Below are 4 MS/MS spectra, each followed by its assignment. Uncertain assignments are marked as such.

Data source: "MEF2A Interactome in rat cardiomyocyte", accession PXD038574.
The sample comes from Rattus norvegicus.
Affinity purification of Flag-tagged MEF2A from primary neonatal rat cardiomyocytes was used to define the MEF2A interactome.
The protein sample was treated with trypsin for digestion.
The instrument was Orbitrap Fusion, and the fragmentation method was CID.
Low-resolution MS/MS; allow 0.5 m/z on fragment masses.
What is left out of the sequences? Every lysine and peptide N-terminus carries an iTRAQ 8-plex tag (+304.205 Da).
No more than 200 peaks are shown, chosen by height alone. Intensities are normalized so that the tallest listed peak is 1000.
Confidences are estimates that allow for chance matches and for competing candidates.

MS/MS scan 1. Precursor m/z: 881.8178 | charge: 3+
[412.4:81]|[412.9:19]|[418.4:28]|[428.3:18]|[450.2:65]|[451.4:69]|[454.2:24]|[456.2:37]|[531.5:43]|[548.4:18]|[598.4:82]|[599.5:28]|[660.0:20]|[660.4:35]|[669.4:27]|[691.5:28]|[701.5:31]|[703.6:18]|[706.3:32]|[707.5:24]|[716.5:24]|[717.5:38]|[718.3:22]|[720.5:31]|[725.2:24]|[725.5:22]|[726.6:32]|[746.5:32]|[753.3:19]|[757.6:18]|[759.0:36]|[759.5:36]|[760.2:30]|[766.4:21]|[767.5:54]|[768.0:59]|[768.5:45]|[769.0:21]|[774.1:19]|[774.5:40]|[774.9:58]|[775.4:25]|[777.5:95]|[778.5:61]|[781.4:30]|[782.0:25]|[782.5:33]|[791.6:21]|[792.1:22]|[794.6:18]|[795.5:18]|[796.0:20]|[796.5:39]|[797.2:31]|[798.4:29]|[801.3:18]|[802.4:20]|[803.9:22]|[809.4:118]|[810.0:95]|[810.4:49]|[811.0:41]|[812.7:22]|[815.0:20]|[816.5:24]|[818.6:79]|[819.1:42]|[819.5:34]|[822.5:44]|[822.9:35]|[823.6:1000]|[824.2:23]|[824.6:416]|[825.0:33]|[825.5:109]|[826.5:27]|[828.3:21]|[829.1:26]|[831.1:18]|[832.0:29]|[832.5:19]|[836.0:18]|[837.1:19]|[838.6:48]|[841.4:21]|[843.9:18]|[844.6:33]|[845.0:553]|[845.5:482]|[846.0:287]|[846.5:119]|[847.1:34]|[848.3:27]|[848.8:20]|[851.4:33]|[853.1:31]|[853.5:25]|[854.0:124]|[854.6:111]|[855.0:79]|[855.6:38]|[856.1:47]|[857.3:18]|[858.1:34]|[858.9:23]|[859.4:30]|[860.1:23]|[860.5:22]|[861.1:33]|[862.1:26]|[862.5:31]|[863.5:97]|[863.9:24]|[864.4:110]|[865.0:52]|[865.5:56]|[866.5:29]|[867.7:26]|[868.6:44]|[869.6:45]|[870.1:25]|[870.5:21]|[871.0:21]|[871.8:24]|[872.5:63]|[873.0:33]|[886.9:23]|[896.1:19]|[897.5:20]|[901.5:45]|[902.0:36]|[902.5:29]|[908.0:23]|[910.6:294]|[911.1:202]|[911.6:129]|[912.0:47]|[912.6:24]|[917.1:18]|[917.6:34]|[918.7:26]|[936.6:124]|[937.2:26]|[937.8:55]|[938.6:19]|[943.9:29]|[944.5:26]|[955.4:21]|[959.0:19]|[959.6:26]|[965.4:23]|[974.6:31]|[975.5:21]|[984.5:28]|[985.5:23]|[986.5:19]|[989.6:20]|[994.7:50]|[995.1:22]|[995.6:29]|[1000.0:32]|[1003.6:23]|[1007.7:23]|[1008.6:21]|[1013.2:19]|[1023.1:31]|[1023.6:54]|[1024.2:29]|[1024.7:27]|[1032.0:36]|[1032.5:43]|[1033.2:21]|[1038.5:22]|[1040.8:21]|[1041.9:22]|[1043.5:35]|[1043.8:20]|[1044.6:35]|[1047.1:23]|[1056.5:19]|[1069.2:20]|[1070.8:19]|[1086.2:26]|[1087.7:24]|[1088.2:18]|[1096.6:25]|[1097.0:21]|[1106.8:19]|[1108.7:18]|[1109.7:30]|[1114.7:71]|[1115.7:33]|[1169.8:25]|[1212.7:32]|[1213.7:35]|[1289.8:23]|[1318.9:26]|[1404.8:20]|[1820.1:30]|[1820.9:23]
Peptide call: IIGLDQVAGM(+15.99)SETALPGAFK via the M+1 peak
P(correct): 0.80
Alternative assignments: IIGLDQ(+0.98)VAGM(+15.99)SETALPGAFK (prob. 0.10)
The 1 Da shift has two readings: isotope or deamidation.
Protein: Myosin-9 (Myh9, Q62812)
Organism: Rattus norvegicus
Annotated peaks for the first candidate: 412.4 = y_5++, 418.4 = b_1, 451.4 = y_1, 531.5 = b_2, 598.4 = y_2, 599.5 = y_2 iso1, 669.4 = y_3, 701.5 = b_4, 726.6 = y_4, 809.4 = b_13-H2O++, 816.5 = b_5, 823.6 = y_5, 845.0 = b_14-H2O++, 854.0 = b_14++, 910.6 = b_15++, 936.6 = y_6, 944.5 = b_6, 1007.7 = y_7, 1114.7 = b_8, 1115.7 = b_8 iso1

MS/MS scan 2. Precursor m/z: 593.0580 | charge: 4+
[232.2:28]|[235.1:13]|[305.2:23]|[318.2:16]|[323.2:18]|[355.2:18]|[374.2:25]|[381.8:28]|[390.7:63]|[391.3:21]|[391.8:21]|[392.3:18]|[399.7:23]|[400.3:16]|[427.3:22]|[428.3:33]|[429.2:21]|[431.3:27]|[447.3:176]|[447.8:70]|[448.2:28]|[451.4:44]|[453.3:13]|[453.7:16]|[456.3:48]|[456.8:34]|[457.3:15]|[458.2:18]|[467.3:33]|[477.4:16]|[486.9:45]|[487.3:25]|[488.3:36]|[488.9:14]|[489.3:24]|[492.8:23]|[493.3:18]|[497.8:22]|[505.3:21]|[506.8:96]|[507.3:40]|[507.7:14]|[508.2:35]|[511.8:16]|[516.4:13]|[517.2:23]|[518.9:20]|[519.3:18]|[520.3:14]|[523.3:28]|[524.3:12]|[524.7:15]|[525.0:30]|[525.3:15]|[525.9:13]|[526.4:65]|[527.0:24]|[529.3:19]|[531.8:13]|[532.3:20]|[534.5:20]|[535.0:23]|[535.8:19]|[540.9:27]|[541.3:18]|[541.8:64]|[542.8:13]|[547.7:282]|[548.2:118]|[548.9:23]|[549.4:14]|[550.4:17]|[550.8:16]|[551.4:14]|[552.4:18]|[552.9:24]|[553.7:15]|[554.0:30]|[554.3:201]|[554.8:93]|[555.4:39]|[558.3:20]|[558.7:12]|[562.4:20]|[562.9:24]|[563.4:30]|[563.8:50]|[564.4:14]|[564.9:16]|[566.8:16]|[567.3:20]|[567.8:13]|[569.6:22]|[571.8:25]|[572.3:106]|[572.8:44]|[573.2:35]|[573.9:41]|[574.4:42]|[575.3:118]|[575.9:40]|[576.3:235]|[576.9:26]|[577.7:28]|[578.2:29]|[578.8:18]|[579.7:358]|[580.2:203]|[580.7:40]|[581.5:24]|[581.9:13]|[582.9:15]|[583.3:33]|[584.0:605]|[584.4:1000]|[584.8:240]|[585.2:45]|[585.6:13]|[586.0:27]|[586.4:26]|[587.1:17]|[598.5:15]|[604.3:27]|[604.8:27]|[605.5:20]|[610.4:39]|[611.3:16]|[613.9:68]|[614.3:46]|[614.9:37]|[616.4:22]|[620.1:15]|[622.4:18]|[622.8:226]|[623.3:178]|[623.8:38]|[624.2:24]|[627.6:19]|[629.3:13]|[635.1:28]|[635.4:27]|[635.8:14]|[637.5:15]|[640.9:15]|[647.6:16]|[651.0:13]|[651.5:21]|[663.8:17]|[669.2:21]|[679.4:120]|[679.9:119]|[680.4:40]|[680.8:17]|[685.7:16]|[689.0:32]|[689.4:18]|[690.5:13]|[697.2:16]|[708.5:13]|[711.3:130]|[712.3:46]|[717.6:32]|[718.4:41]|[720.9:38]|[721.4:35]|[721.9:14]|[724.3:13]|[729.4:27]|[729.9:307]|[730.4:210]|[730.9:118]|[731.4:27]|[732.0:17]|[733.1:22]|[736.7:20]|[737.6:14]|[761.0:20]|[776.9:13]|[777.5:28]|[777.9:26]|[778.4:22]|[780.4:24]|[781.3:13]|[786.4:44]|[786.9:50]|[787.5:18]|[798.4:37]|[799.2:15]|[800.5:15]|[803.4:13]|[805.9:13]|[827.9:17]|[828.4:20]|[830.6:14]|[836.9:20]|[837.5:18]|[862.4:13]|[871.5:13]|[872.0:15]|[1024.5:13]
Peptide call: SMSSTLTLTKDEYER
P(correct): 0.99
PTMs: only the fixed ones
Calculated monoisotopic mass: 2368.2405 Da
Mass error: -15.9 ppm
Peptide ends: one end was not made by the enzyme
Annotated peaks: 467.3 = y_3, 506.8 = b_7++, 523.3 = b_2, 524.3 = b_2 iso1, 554.3 = b_8-H2O++, 572.3 = y_6++, 610.4 = b_3, 611.3 = b_3 iso1, 622.8 = y_7++, 679.9 = y_8++, 711.3 = y_5, 712.3 = y_5 iso1, 729.9 = y_9++, 798.4 = b_5

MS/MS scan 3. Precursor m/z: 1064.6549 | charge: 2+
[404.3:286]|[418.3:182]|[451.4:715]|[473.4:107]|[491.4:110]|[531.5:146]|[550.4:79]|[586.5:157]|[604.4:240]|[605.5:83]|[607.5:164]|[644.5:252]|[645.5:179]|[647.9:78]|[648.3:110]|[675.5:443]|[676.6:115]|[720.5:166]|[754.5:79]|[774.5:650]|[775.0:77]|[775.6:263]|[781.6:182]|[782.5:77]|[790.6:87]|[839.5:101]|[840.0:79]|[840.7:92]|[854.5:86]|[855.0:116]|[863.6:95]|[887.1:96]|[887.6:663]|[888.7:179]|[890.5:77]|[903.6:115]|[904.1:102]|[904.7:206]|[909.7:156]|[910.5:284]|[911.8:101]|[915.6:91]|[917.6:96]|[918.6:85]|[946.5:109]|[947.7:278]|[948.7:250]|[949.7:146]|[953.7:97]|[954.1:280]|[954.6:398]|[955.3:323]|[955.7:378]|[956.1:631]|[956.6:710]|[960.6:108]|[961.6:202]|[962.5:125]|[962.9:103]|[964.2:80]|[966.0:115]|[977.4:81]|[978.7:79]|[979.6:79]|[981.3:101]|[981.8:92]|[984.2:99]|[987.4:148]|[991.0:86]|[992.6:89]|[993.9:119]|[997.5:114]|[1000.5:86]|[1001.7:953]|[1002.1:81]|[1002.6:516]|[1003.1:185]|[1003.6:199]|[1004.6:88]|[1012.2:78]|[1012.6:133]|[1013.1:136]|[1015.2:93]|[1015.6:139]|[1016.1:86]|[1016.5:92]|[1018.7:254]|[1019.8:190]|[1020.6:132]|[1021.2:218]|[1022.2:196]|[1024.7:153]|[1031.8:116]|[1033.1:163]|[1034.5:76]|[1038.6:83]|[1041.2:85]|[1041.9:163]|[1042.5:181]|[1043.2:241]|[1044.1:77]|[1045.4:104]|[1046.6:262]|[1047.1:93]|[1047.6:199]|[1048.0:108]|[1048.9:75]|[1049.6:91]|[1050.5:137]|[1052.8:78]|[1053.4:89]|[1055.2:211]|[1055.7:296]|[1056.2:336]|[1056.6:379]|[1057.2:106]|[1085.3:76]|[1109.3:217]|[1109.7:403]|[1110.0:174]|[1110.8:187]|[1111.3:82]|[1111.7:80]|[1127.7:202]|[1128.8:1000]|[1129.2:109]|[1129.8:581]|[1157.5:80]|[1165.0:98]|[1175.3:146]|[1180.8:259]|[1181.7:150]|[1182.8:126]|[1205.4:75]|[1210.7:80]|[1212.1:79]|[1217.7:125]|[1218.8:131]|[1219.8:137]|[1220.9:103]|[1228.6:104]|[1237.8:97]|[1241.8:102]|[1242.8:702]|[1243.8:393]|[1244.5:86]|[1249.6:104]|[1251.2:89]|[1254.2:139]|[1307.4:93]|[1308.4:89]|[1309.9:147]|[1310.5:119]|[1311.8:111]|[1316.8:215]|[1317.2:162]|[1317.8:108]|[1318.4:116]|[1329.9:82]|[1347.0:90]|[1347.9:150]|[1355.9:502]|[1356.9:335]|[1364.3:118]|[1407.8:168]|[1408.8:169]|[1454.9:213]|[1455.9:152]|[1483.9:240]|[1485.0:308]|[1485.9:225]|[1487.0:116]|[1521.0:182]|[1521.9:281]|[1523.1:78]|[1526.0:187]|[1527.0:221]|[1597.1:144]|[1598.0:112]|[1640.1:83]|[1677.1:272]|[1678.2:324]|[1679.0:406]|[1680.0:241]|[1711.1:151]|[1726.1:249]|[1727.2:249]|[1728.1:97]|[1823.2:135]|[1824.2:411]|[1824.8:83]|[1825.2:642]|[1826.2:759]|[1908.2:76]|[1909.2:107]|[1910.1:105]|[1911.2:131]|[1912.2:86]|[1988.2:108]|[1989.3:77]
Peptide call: LLIHQ(+0.98)SLAGGIIGVK
P(correct): 0.75
Alternative assignments: LLIHQSLAGGIIGVK via the M+1 peak (prob. 0.15)
The 1 Da shift has two readings: isotope or deamidation.
Annotated peaks for the first candidate: 418.3 = b_1, 451.4 = y_1, 531.5 = b_2, 550.4 = y_2, 607.5 = y_3, 644.5 = b_3, 720.5 = y_4, 781.6 = b_4, 782.5 = b_4 iso1, 890.5 = y_6, 910.5 = b_5, 947.7 = y_7, 997.5 = b_6, 1018.7 = y_8, 1019.8 = y_8 iso1, 1055.7 = p-H2O++, 1056.6 = p-NH3++, 1218.8 = y_10, 1347.9 = y_11, 1408.8 = b_11, 1485.0 = y_12, 1485.9 = y_12 iso1, 1521.9 = b_12, 1523.1 = b_12 iso1, 1678.2 = b_14, 1679.0 = b_14 iso1, 1711.1 = y_14

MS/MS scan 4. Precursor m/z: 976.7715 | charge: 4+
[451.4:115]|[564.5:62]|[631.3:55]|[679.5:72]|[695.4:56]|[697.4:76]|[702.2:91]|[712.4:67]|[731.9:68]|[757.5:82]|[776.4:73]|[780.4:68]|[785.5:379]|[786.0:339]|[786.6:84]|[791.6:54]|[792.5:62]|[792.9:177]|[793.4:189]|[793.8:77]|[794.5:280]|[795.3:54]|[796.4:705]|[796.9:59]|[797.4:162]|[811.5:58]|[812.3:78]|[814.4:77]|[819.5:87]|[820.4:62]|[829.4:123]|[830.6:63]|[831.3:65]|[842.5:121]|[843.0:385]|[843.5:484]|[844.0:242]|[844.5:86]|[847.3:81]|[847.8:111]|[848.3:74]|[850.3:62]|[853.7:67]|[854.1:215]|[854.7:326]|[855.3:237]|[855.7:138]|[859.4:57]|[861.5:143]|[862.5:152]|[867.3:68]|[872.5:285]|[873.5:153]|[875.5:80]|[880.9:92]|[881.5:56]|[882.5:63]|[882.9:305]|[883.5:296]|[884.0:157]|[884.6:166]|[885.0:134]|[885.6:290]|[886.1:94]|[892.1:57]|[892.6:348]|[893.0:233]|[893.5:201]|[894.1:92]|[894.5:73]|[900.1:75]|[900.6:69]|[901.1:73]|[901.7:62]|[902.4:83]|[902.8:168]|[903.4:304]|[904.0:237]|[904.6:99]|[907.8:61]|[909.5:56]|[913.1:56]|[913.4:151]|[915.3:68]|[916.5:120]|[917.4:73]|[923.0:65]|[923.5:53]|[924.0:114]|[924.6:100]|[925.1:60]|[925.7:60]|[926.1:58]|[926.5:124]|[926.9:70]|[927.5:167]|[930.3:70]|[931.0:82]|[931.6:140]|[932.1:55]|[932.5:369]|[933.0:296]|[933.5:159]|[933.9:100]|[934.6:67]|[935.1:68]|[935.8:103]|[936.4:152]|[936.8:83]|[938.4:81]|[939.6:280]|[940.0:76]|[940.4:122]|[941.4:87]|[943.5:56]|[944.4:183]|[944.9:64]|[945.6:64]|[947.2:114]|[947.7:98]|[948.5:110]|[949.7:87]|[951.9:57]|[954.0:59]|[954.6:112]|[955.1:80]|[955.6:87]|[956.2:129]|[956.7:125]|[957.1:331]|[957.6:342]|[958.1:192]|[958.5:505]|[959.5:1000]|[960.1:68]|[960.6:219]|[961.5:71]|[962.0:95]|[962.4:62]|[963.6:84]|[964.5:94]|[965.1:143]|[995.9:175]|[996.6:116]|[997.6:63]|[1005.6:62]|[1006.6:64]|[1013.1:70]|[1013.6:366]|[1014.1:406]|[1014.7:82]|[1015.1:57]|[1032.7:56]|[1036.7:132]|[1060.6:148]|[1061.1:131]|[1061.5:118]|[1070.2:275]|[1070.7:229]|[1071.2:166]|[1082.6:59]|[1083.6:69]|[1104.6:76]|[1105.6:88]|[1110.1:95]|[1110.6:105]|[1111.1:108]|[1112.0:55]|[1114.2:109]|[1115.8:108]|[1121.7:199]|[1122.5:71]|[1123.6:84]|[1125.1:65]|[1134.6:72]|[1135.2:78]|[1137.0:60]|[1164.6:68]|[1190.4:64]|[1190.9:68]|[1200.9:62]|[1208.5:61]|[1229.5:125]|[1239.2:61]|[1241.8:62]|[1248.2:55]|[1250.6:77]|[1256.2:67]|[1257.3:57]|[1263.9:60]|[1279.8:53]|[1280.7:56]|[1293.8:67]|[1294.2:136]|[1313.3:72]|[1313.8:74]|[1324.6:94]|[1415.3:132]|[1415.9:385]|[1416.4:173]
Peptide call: DNYVPEVSALDQEIIEVDPDTKEMLK via the M+1 peak
P(correct): 0.80
Alternative assignments: DNYVPEVSALDQ(+0.98)EIIEVDPDTKEMLK (prob. 0.05)
The 1 Da shift has two readings: isotope or deamidation.
Annotated peaks for the first candidate: 451.4 = y_1, 564.5 = y_2, 695.4 = y_3, 697.4 = b_3, 785.5 = y_8++, 796.4 = b_4, 843.0 = y_9++, 882.9 = b_13++, 892.6 = y_10++, 939.6 = b_14++, 957.1 = y_11++, 1013.6 = y_12++, 1060.6 = b_16++, 1070.2 = y_13++, 1110.1 = b_17++, 1121.7 = b_7, 1122.5 = b_7 iso1, 1208.5 = b_8, 1279.8 = b_9